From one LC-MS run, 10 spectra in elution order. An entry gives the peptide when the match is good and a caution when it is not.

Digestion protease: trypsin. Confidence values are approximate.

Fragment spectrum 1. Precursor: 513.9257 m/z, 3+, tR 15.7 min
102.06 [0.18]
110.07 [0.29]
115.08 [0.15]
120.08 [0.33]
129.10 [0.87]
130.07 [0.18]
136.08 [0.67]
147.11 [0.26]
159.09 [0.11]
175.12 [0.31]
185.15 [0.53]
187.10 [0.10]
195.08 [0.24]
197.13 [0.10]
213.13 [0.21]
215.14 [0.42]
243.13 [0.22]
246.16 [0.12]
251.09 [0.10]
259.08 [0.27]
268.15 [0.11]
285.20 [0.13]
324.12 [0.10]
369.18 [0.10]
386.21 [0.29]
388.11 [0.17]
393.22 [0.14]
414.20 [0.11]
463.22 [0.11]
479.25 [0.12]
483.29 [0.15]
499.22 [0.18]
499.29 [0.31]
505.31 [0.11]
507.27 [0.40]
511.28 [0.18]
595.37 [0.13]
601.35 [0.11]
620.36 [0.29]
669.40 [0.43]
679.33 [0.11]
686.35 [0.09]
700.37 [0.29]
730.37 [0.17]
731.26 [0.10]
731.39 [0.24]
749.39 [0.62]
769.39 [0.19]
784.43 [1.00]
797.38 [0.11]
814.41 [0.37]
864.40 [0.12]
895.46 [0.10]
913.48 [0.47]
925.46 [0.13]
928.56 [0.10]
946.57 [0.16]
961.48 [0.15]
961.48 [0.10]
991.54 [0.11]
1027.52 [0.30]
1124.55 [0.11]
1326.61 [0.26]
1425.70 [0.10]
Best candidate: LVSDYFNGKEPNR via the M+1 peak
Probability: 0.99
Modifications: none
Formula: C68H103N19O22
Monoisotopic mass: 1537.7525 Da
Peak labels: 102.06 (immonium E); 120.08 (immonium F); 136.08 (immonium Y); 175.12 (y1); 386.21 (y3); 700.37 (y6); 797.38 (y7-17); 814.41 (y7); 961.48 (y8); 1124.55 (y9); 1326.61 (y11); 1425.70 (y12)

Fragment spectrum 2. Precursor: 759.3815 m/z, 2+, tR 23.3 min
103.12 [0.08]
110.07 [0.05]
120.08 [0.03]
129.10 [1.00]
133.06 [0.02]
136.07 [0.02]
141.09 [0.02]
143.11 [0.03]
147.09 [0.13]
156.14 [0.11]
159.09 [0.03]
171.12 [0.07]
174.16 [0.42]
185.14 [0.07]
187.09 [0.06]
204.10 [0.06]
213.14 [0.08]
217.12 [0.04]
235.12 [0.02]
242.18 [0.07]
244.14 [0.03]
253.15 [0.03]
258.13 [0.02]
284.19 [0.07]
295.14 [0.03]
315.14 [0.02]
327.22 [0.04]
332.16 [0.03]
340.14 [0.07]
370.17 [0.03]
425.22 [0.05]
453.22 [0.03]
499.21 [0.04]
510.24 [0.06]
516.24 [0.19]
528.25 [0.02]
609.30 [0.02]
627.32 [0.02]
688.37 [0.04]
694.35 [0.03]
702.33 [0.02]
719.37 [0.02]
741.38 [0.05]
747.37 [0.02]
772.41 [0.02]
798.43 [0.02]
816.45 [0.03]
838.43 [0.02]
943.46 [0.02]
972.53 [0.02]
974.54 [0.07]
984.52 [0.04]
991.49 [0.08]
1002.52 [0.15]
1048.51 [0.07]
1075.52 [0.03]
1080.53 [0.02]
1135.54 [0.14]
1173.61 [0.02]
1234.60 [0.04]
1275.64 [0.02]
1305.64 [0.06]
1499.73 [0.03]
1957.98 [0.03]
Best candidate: KVTITESGWPSQGQ
Probability: 0.90
Modifications: none
Formula: C66H104N18O23
Monoisotopic mass: 1516.7522 Da
Precursor error: -2.5 ppm
Peak labels: 204.10 (y2); 332.16 (y3); 499.21 (y5-17); 516.24 (y5); 798.43 (b8-18); 816.45 (b8); 974.54 (a9); 984.52 (b9-18); 1002.52 (b9)

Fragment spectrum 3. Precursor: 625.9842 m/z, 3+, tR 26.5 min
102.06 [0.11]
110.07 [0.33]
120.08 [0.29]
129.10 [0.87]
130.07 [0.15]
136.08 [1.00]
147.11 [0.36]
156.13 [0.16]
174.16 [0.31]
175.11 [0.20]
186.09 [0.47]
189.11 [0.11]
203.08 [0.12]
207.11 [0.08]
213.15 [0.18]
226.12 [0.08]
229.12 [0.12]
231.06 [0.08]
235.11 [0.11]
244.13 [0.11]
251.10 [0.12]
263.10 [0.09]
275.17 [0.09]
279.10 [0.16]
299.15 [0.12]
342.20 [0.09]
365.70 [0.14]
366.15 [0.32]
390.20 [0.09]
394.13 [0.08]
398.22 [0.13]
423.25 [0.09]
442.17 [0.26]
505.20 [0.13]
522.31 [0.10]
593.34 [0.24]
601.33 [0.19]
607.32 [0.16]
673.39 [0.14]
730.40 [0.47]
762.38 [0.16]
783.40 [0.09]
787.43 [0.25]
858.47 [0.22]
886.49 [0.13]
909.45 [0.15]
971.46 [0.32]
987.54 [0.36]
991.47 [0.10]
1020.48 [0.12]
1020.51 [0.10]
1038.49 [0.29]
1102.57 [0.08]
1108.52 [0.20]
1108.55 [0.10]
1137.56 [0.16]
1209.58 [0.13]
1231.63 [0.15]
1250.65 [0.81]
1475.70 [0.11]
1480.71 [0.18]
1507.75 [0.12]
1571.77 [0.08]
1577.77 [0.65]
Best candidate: ANLPGTITHGMYSSATVR
Probability: 0.55
Peak labels: 110.07 (immonium H); 136.08 (immonium Y); 607.32 (int(PGTITH)); 783.40 (y7); 971.46 (y9); 1108.52 (y10); 1209.58 (y11); 1480.71 (y14); 1577.77 (y15)

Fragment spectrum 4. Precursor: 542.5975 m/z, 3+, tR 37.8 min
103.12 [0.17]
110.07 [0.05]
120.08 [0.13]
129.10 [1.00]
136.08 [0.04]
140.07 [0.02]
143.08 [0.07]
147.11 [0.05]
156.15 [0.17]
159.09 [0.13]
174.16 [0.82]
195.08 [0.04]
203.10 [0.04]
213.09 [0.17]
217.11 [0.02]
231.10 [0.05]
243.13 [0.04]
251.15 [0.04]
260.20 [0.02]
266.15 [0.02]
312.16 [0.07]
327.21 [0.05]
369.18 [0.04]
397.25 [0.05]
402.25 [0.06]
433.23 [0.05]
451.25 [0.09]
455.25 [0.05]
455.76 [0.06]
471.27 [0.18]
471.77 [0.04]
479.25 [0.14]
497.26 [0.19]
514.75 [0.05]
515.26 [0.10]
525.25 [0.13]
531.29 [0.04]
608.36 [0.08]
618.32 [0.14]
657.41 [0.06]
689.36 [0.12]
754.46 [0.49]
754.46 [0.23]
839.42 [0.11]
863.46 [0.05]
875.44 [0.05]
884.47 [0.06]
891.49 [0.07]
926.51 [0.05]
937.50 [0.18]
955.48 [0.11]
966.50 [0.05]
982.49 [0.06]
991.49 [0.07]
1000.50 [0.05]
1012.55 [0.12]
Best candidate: IETGNFSWASEGVAR via the M+2 peak
Probability: 0.90
Modifications: none
Formula: C71H106N20O24
Monoisotopic mass: 1622.7689 Da
Peak labels: 120.08 (immonium F); 159.09 (immonium W); 243.13 (b2); 266.15 (y5^2+); 327.21 (y3-18); 402.25 (y4); 531.29 (y5); 618.32 (y6); 689.36 (y7); 875.44 (y8)

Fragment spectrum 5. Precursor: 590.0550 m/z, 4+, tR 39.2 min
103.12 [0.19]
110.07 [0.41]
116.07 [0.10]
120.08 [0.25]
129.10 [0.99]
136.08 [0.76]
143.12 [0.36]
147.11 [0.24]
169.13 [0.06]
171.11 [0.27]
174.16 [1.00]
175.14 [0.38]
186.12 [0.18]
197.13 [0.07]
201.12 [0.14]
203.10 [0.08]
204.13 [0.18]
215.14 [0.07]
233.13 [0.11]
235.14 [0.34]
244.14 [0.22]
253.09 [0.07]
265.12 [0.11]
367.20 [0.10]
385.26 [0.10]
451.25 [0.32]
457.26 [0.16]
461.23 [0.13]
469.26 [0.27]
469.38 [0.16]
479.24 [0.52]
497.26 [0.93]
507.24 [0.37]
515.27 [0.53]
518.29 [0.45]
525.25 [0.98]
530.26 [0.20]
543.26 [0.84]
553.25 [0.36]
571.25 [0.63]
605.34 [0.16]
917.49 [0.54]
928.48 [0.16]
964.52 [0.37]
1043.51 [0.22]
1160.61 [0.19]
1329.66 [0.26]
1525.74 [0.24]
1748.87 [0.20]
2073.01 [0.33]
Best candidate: VAINNAHTELIHDAVLDYYGK via the M+1 peak
Probability: 0.90
Modifications: none
Formula: C106H162N28O33
Monoisotopic mass: 2355.1859 Da
Peak labels: 110.07 (immonium H); 129.10 (y1-18); 136.08 (immonium Y); 143.12 (a2); 147.11 (y1); 171.11 (b2); 186.12 (y2-18); 204.13 (y2); 367.20 (y3); 530.26 (y4); 928.48 (y8); 1043.51 (y9); 2073.01 (y18)

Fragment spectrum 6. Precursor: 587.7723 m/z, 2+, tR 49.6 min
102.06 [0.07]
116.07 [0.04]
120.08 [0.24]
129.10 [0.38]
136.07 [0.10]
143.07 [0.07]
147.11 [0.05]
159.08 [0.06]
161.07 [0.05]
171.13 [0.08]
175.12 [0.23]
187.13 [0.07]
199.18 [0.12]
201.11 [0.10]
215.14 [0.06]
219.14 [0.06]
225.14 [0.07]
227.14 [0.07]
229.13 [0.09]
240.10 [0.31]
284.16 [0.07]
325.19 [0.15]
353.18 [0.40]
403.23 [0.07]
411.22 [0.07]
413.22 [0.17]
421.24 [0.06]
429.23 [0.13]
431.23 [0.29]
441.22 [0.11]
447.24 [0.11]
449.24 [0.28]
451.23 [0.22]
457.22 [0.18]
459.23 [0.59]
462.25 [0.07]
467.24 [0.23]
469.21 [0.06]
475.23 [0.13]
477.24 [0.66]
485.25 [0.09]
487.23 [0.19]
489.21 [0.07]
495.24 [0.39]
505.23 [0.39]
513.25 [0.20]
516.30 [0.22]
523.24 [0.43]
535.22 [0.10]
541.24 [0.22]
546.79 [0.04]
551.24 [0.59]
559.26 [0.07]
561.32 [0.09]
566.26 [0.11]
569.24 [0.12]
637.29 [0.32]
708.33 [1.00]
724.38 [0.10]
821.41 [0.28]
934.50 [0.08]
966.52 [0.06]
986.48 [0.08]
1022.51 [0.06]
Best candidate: GMDFYVVMGR
Probability: 0.85
Modifications: none
Formula: C52H79N13O14S2
Monoisotopic mass: 1173.5311 Da
Precursor error: -0.9 ppm
Peak labels: 120.08 (immonium F); 136.07 (immonium Y); 161.07 (a2); 175.12 (y1); 462.25 (y4); 559.26 (y9^2+); 561.32 (y5); 724.38 (y6); 986.48 (y8)

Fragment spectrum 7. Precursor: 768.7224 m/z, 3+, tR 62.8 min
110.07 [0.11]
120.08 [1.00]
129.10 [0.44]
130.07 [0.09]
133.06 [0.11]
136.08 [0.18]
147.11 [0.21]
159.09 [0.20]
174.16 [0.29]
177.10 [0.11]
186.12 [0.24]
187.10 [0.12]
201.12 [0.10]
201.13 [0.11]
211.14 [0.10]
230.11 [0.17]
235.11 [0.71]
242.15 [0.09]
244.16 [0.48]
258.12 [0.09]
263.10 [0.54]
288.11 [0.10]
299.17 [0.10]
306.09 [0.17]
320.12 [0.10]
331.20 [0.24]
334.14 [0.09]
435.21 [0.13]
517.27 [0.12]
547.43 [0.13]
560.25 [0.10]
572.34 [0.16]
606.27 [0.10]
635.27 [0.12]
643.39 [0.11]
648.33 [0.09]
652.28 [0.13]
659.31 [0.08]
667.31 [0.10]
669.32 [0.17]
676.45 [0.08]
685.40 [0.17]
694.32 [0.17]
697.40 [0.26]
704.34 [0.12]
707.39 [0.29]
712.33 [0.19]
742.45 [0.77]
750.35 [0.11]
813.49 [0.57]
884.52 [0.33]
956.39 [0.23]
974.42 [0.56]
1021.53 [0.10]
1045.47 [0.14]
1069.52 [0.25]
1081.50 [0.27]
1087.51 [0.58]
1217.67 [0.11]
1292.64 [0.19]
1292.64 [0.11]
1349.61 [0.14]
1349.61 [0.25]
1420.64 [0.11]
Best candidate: DFLGDTHSTIFDAAAGIQLSPK
Probability: 0.90
Modifications: none
Formula: C103H158N26O34
Monoisotopic mass: 2303.1434 Da
Precursor error: +0.9 ppm
Peak labels: 110.07 (immonium H); 120.08 (immonium F); 129.10 (y1-18); 201.12 (int(LS)); 235.11 (a2); 242.15 (int(IQ)); 244.16 (y2); 263.10 (b2); 299.17 (int(GIQ)); 331.20 (y3); 334.14 (int(FDA)); 572.34 (y5); 707.39 (y14-18^2+); 742.45 (y7); 813.49 (y8); 884.52 (y9); 956.39 (b9-18); 974.42 (b9); 1021.53 (y20^2+); 1087.51 (b10); 1217.67 (y12); 1349.61 (b12); 1420.64 (b13)

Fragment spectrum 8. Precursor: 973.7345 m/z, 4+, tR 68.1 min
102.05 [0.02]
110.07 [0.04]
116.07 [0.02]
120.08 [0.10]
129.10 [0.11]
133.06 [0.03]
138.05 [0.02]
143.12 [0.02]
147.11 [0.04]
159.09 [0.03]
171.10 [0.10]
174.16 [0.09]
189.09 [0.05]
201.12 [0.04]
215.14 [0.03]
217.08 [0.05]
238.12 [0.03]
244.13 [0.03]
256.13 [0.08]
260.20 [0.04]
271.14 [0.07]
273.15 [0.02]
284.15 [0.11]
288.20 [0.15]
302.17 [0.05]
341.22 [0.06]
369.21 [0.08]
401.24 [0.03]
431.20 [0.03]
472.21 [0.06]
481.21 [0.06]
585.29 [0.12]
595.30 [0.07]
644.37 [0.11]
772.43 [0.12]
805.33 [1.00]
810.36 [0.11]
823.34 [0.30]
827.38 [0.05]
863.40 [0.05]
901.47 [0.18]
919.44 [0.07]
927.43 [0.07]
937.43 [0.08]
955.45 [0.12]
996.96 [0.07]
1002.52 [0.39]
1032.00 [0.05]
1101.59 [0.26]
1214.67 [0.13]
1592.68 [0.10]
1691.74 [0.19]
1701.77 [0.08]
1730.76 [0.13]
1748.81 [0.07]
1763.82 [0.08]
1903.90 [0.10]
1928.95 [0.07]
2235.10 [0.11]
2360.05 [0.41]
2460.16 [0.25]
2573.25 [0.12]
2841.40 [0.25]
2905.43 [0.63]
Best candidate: TDPTGISTIVPM[+15.9949]ASHVDQTEHDLDVLVTEQGLADLR via the M+2 peak
Probability: 0.50
Lower-ranked matches: TDPTGISTIVP[+15.9949]MASHVDQTEHDLDVLVTEQGLADLR via the M+2 peak - 0.30
Same sequence; the site is what is uncertain.
Peak labels (top candidate): 102.05 (immonium E); 110.07 (immonium H); 189.09 (a2); 217.08 (b2); 238.12 (int(PTG-18)); 256.13 (int(PTG)); 288.20 (y2); 302.17 (int(IST)); 369.21 (int(PTGI)); 401.24 (int(STIV)); 472.21 (b5); 481.21 (int(HDLD)); 585.29 (b6); 644.37 (y6); 772.43 (y7); 901.47 (y8); 1002.52 (y9); 1101.59 (y10); 1214.67 (y11); 2573.25 (y23-17); 2841.40 (y26-64)

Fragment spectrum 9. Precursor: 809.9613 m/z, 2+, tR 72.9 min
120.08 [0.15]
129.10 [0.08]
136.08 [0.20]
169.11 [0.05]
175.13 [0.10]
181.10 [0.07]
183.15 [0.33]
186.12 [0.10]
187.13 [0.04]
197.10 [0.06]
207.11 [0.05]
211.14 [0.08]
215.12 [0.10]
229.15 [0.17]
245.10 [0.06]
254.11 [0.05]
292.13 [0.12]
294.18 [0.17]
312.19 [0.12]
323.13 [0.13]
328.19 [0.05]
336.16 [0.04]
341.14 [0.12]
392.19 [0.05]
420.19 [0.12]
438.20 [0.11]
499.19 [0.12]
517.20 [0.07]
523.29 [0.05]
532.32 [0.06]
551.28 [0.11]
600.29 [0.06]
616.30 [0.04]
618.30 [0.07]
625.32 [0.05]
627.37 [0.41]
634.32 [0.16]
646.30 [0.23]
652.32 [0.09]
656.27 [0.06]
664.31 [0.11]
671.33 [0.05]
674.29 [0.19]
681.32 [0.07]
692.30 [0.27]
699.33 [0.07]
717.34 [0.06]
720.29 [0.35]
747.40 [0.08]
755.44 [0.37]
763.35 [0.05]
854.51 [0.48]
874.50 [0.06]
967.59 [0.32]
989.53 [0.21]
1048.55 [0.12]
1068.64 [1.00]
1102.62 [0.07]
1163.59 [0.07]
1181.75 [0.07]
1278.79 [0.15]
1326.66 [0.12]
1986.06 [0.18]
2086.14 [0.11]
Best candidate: VN[-17.0265]GSPITLVQPEILR
Probability: 0.70
Peak labels: 254.11 (b3); 294.18 (int(PIT-18)); 312.19 (int(PIT)); 323.13 (b4-18); 341.14 (b4); 420.19 (b5-18); 438.20 (b5); 523.29 (a6); 551.28 (b6); 627.37 (y5); 634.32 (b7-18); 652.32 (b7); 747.40 (b8-18); 755.44 (y6); 854.51 (y7); 967.59 (y8); 1068.64 (y9); 1278.79 (y11)

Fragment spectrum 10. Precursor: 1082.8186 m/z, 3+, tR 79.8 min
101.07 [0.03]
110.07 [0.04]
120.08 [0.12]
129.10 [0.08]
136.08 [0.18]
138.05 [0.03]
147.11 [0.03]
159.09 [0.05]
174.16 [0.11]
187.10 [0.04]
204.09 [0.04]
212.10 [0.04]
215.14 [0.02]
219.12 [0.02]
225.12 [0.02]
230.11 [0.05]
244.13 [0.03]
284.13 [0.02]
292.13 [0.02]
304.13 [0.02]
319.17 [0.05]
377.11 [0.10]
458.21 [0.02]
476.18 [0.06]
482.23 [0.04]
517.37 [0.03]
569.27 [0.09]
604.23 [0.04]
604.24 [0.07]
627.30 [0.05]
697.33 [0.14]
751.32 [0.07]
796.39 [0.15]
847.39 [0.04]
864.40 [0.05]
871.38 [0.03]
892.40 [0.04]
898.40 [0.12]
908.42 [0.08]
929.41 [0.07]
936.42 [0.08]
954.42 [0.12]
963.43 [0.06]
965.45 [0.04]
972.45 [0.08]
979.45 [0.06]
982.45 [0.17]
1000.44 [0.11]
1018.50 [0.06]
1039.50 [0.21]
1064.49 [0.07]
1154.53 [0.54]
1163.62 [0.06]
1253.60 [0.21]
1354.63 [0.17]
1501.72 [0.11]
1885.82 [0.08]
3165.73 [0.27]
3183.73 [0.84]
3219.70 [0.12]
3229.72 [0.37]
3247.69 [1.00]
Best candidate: NDM[+15.9949]VQFFGEQLEGYAFTVN[+0.9840]GWVQSYGSR
Probability: 0.99
Modifications: oxidation on M3 and deamidation on N19
Formula: C146H204N36O47S
Monoisotopic mass: 3245.4400 Da
Precursor error: -1.9 ppm
Peak labels: 101.07 (immonium Q); 120.08 (immonium F); 136.08 (immonium Y); 159.09 (immonium W); 292.13 (int(GYA)); 319.17 (y3); 377.11 (b3); 476.18 (b4); 482.23 (y4); 569.27 (y5); 604.24 (b5); 627.30 (y11^2+); 697.33 (y6); 751.32 (b6); 796.39 (y7); 965.45 (y8-17); 1039.50 (y9); 1154.53 (y10); 1253.60 (y11); 1354.63 (y12); 1501.72 (y13)